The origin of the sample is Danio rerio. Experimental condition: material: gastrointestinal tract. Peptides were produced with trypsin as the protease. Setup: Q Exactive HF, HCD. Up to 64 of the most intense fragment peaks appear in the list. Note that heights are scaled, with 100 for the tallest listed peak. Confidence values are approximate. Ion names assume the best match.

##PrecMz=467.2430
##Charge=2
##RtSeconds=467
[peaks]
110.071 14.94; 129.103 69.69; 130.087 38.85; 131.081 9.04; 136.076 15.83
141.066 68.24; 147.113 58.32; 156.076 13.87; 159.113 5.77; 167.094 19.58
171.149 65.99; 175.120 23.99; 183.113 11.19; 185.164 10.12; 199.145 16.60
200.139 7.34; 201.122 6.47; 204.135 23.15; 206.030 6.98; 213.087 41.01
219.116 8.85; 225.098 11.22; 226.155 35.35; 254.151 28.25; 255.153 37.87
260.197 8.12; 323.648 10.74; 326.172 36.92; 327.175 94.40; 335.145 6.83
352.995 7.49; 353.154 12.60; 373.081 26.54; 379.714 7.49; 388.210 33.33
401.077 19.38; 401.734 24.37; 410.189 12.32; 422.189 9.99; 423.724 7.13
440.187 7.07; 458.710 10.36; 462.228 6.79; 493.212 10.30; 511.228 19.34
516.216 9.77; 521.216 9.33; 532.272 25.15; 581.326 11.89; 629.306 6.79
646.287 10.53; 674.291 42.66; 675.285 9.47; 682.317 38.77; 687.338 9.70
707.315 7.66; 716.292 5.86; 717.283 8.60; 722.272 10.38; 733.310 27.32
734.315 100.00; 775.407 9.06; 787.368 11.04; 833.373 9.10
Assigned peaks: 110.071 is immonium H | 129.103 is y1-H2O+ | 130.087 is y1-NH3+ | 131.081 is a2+ | 136.076 is immonium Y | 141.066 is b2-H2O+ | 147.113 is y1+ | 260.197 is y2+ | 335.145 is b3-H2O+ | 353.154 is b3+ | 388.210 is y6++ | 423.724 is y7++ | 440.187 is b4+ | 493.212 is b5-H2O+ | 511.228 is b5+ | 516.216 is int(H(+57.02)SAY) | 581.326 is y5+ | 674.291 is b6+ | 775.407 is y6+ | 787.368 is b7+
Best candidate: SAH(+57.02)SAYLK [fairly high]
Calculated monoisotopic mass: 932.4716 Da
Error: -0.1 ppm
Cleavages seen: 7 of 7
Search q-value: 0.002
Measured neutral mass: 932.471 Da
Residues the ladder does not order: none